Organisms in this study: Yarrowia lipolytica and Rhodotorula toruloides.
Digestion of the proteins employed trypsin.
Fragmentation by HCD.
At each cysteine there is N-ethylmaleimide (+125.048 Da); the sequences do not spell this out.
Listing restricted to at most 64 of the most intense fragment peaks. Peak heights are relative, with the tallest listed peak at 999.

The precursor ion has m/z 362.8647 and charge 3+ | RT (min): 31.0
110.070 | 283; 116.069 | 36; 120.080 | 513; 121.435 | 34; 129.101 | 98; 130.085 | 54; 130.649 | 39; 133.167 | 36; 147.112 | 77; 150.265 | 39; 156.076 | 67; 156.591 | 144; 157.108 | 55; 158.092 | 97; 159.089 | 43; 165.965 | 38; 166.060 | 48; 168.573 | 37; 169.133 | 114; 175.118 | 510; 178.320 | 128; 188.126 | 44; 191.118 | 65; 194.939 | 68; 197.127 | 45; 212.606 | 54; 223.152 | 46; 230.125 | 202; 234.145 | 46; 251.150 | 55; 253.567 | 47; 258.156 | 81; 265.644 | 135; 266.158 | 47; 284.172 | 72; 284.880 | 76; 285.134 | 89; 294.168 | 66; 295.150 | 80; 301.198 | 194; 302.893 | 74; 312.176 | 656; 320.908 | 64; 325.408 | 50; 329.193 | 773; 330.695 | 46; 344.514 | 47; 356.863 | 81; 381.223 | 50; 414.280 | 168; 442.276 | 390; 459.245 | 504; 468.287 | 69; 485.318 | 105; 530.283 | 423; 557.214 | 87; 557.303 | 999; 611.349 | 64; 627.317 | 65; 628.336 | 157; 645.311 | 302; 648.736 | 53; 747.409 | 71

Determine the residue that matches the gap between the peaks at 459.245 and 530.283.
The step is 71.038; alanine (A) has residue mass 71.037 and matches it.

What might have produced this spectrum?
1. RTALN[Deamidated]AFHR (confident)

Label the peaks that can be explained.
175.118 y1; 312.176 y2; 156.591 y2 2+; 459.245 y3; 230.125 y3 2+; 530.283 y4; 265.644 y4 2+; 645.311 y5; 258.156 b2; 329.193 b3; 442.276 b4; 557.303 b5; 628.336 b6; 157.108 y1-H2O; 158.092 y1-NH3; 294.168 y2-H2O; 295.150 y2-NH3; 301.198 a3; 414.280 a4; 356.863 p-H2O 3+; 285.134 int. FH; 110.070 imm H; 120.080 imm F

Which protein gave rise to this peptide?
Aminomethyltransferase (RHTO0S_11e03510g, A0A061B720, Rhodotorula toruloides), residues 32 to 40 (other genes whose proteins hold it: 2).

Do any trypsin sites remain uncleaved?
1, on the C-terminal side of R1.

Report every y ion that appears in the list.
y1, y2, y3, y4 and y5.